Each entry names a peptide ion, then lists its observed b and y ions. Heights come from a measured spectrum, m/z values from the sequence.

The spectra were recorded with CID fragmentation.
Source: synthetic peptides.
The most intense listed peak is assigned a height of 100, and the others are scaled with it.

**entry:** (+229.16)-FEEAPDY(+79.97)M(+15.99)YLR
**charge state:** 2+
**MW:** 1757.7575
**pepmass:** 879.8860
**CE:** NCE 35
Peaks
[288.203 3] y2;
[377.239 19] b1;
[451.266 4] y3;
[478.683 9] y6++;
[506.281 48] b2;
[527.209 1] y7++;
[562.728 1] y8++;
[598.302 2] y4;
[635.324 97] b3;
[691.770 2] y10++;
[706.361 84] b4;
[803.414 6] b5;
[841.331 100] y5;
[918.441 94] b6;
[956.358 3] y6;
[1053.411 47] y7;
[1124.448 43] y8;
[1161.470 8] b7;
[1253.491 6] y9;
[1308.506 5] b8;
[1382.533 5] y10;
[1471.569 5] b9;
[1584.653 11] b10

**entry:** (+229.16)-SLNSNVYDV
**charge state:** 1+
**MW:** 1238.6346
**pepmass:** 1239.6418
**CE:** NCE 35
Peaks
[430.286 3] b2;
[544.329 7] b3;
[631.361 6] b4;
[745.404 34] b5;
[844.473 48] b6;
[1007.536 32] b7;
[1122.563 100] b8

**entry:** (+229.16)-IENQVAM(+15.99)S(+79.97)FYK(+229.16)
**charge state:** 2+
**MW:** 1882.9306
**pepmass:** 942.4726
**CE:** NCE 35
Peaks
[343.254 10] b1;
[376.276 16] y1;
[472.297 9] b2;
[536.243 3] y6++;
[539.339 6] y2;
[586.340 7] b3;
[649.806 2] y8++;
[686.407 20] y3;
[706.828 7] y9++;
[714.398 22] b4;
[771.349 3] y10++;
[813.467 21] b5;
[853.406 26] y4;
[884.504 100] b6;
[1000.441 2] y5;
[1031.539 5] b7;
[1071.478 6] y6;
[1170.547 2] y7;
[1298.605 1] y8;
[1412.648 3] y9;
[1508.669 2] b10;
[1541.691 2] y10

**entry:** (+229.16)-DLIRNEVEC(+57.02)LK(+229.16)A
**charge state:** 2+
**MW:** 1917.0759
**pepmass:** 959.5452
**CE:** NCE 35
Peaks
[345.197 14] b1;
[447.313 5] y2;
[458.281 11] b2;
[560.397 4] y3;
[571.365 5] b3;
[674.366 5] y9++;
[679.850 3] b9++;
[720.428 15] y4;
[727.466 7] b4;
[730.908 2] y10++;
[736.392 4] b10++;
[787.450 100] y11++;
[841.509 9] b5;
[849.470 7] y5;
[915.021 39] b11++;
[948.539 6] y6;
[970.552 5] b6;
[1069.620 3] b7;
[1077.581 4] y7;
[1191.624 8] y8;
[1198.663 12] b8;
[1347.725 2] y9;
[1358.694 1] b9;
[1471.778 4] b10;
[1573.893 3] y11

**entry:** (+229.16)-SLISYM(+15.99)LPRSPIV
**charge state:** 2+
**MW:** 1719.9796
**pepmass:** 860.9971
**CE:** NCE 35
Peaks
[317.202 22] b1;
[430.286 56] b2;
[543.370 61] b3;
[571.356 6] y5;
[630.402 33] b4;
[653.873 39] b9++;
[668.409 89] y6;
[697.389 33] b10++;
[745.916 11] b11++;
[781.493 33] y7;
[793.466 33] b5;
[802.458 100] b12++;
[928.528 17] y8;
[940.501 28] b6;
[1053.585 44] b7;
[1091.592 11] y9;
[1178.624 50] y10;
[1291.708 17] y11;
[1404.792 11] y12

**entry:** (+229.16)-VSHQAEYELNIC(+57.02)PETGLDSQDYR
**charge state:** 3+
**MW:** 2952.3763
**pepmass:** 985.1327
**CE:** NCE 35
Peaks
[338.182 7] y2;
[341.198 2] b4++;
[376.716 8] b5++;
[416.271 1] b2;
[441.238 4] b6++;
[453.209 2] y3;
[522.769 10] b7++;
[527.744 2] y9++;
[553.330 2] b3;
[581.268 3] y4;
[587.291 32] b8++;
[640.791 9] y11++;
[643.833 27] b9++;
[668.300 11] y5;
[681.388 5] b4;
[700.854 98] b10++;
[720.807 19] y12++;
[752.425 4] b5;
[757.396 100] b11++;
[783.327 17] y6;
[834.370 5] y14++;
[837.411 67] b12++;
[881.468 9] b6;
[885.938 6] b13++;
[890.912 4] y15++;
[896.411 6] y7;
[950.459 23] b14++;
[953.432 57] y8;
[955.433 5] y16++;
[1000.983 2] b15++;
[1029.494 5] b16++;
[1036.965 3] y17++;
[1044.531 3] b7;
[1054.480 14] y9;
[1086.036 10] b17++;
[1143.549 8] b18++;
[1173.574 6] b8;
[1183.523 2] y10;
[1187.065 2] b19++;
[1201.034 1] y20++;
[1251.094 5] b20++;
[1280.575 67] y11;
[1286.658 6] b9;
[1308.608 16] b21++;
[1390.140 12] b22++;
[1400.701 7] b10;
[1440.606 40] y12;
[1513.785 12] b11;
[1553.690 6] y13;
[1667.733 6] y14;
[1673.815 5] b12

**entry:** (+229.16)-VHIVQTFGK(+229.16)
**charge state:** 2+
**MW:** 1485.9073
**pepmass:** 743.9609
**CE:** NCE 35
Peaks
[329.239 38] b1;
[376.276 11] y1;
[433.297 29] y2;
[466.298 56] b2;
[579.382 78] b3;
[580.366 67] y3;
[678.450 45] b4;
[681.413 40] y4;
[806.509 26] b5;
[809.472 46] y5;
[907.556 14] b6;
[908.540 100] y6;
[1021.624 39] y7;
[1054.625 6] b7;
[1111.646 8] b8;
[1158.683 51] y8

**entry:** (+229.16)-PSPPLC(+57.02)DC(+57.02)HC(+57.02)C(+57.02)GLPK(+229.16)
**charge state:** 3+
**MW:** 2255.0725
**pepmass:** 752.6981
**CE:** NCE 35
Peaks
[327.223 1] b1;
[376.276 19] y1;
[414.255 14] b2;
[473.328 100] y2;
[482.251 8] y6++;
[511.308 1] b3;
[550.781 14] y7++;
[586.413 8] y3;
[608.361 7] b4;
[630.796 42] y8++;
[643.434 28] y4;
[647.299 20] b9++;
[688.310 11] y9++;
[721.445 49] b5;
[727.315 15] b10++;
[768.325 3] y10++;
[803.465 28] y5;
[807.330 14] b11++;
[824.867 3] y11++;
[835.841 27] b12++;
[873.393 6] y12++;
[881.475 7] b6;
[892.383 59] b13++;
[921.920 33] y13++;
[940.909 5] b14++;
[963.495 40] y6;
[965.436 7] y14++;
[996.502 50] b7;
[1100.554 2] y7;
[1156.533 19] b8;
[1260.585 2] y8;
[1293.592 5] b9

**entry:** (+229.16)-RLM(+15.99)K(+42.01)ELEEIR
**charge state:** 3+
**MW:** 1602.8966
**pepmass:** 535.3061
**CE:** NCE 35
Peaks
[175.119 5] y1;
[288.203 54] y2;
[417.246 4] y3;
[473.273 4] b5++;
[499.355 2] b2;
[529.815 5] b6++;
[546.288 3] y4;
[594.336 15] b7++;
[646.391 4] b3;
[659.372 100] y5;
[715.400 8] b9++;
[788.415 1] y6

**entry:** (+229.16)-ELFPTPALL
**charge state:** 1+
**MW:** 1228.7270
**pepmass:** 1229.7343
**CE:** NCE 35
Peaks
[359.213 8] b1;
[413.276 6] y4;
[472.297 29] b2;
[611.376 12] y6;
[619.365 100] b3;
[716.418 8] b4;
[758.445 11] y7;
[817.466 71] b5;
[871.529 4] y8;
[914.518 1] b6;
[985.556 49] b7;
[1098.640 86] b8

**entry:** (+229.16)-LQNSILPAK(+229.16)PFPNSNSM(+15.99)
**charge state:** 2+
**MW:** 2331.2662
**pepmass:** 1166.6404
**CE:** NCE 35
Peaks
[343.254 2] b1;
[471.313 5] b2;
[568.203 1] y5;
[585.356 7] b3;
[665.256 16] y6;
[672.388 20] b4;
[712.456 13] b9++;
[717.866 1] y11++;
[785.472 48] b5;
[812.324 4] y7;
[834.516 14] b11++;
[874.466 1] y14++;
[883.042 3] b12++;
[898.556 100] b6;
[909.377 21] y8;
[931.488 2] y15++;
[940.064 21] b13++;
[983.580 8] b14++;
[995.609 4] b7;
[1040.601 11] b15++;
[1066.646 18] b8;
[1084.117 41] b16++;
[1266.635 10] y9;
[1337.672 2] y10;
[1423.904 57] b9;
[1434.725 55] y11;
[1520.956 1] b10;
[1547.809 15] y12;
[1660.893 1] y13;
[1668.025 20] b11;
[1747.925 2] y14

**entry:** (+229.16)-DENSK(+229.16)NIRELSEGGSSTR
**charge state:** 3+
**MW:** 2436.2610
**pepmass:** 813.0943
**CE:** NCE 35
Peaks
[276.167 5] y2;
[345.197 34] b1;
[450.231 3] y4;
[474.240 18] b2;
[507.252 3] y5;
[516.790 5] b5++;
[564.274 84] y6;
[573.811 21] b6++;
[588.283 11] b3;
[589.792 8] y11++;
[630.353 13] b7++;
[646.334 13] y12++;
[675.315 11] b4;
[693.316 21] y7;
[703.355 11] y13++;
[708.404 29] b8++;
[772.925 37] b9++;
[780.348 42] y8;
[829.467 5] b10++;
[872.983 11] b11++;
[881.984 16] y14++;
[893.432 32] y9;
[925.500 18] y15++;
[937.505 100] b12++;
[966.015 13] b13++;
[982.522 55] y16++;
[994.526 13] b14++;
[1022.475 34] y10;
[1032.573 8] b5;
[1038.042 53] b15++;
[1047.043 58] y17++;
[1081.558 13] b16++;
[1132.082 100] b17++;
[1146.615 8] b6;
[1259.700 3] b7

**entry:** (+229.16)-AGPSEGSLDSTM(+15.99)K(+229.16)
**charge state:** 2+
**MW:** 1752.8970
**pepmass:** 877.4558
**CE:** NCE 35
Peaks
[301.207 8] b1;
[358.229 8] b2;
[376.276 7] y1;
[523.311 3] y2;
[542.314 4] b4;
[624.359 3] y3;
[671.356 28] b5;
[698.845 2] y11++;
[711.391 62] y4;
[727.356 7] y12++;
[728.378 5] b6;
[815.410 6] b7;
[826.418 8] y5;
[928.494 9] b8;
[939.502 4] y6;
[1026.534 3] y7;
[1043.521 100] b9;
[1083.555 20] y8;
[1130.553 4] b10;
[1212.598 2] y9;
[1231.600 4] b11;
[1299.630 2] y10;
[1378.636 5] b12;
[1396.683 9] y11;
[1453.704 10] y12